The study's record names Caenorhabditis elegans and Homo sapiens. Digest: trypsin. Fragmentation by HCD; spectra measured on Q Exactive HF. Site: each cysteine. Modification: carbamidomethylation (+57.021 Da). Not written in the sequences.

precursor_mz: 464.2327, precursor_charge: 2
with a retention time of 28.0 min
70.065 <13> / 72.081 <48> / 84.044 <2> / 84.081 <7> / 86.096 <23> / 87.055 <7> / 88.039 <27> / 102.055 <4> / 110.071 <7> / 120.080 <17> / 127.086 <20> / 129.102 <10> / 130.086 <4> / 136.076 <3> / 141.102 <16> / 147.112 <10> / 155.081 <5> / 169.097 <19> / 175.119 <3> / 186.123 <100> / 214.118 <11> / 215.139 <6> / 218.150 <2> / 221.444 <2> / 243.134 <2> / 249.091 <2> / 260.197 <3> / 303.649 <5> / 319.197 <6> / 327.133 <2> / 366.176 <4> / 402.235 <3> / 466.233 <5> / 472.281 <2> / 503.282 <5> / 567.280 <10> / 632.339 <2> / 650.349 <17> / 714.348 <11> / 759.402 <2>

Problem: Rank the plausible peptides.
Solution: NVFTM[Oxidation]TAK
Estimated probability: 99%
Also possible: none found

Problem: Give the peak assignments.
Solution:
147.11 → y1
218.15 → y2
319.20 → y3
466.23 → y4
567.28 → y5
714.35 → y6
214.12 → b2
129.10 → y1-18
130.09 → y1-17
402.24 → y4-64
503.28 → y5-64
650.35 → y6-64
87.06 → a1
186.12 → a2
249.09 → int TM[Oxidation]
72.08 → imm V
84.08 → imm K-17
120.08 → imm F

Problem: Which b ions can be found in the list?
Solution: b2.

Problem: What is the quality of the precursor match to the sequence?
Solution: The calculated m/z comes out at 464.2339, for an error of -2.5 ppm.

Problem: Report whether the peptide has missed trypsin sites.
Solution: None were missed.

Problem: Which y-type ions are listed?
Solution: y1, y2, y3, y4, y5 and y6.